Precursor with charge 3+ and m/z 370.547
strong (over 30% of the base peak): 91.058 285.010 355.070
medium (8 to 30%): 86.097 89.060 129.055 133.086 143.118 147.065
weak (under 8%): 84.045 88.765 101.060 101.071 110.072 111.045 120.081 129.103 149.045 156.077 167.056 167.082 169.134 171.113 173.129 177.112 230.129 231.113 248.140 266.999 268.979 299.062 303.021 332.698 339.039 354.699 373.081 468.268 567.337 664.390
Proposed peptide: GLQFPVGRVH
Confidence: highly likely, 90%
Chemical formula: C51H80N16O12 | Theoretical neutral mass: 1108.6142 Da | Share of listed intensity explained: 14% | Bonds covered: 5 of 9 | Measured neutral mass: 1108.619 Da | Residues the ladder does not order: G1-L2, Q3-F4, G7-V9
Fragment annotation: 156.077: y1, 468.268: y4, 567.337: y5, 664.390: y6, 332.698: y6++, 171.113: b2, 143.118: a2, 84.045: Q-NH3 immonium, 86.097: L/I immonium, 101.071: Q immonium, 110.072: H immonium, 120.081: F immonium

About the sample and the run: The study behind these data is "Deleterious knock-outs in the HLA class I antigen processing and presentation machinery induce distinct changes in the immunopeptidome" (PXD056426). Sample origin: Homo sapiens. Experimental condition: strain: HAP1; material: cultured cells; extract: HLA class I immunopeptides (W6/32 immunoprecipitation). Prep note: protease digestion skipped. The spectra come from Q Exactive HF, and fragmentation was by HCD.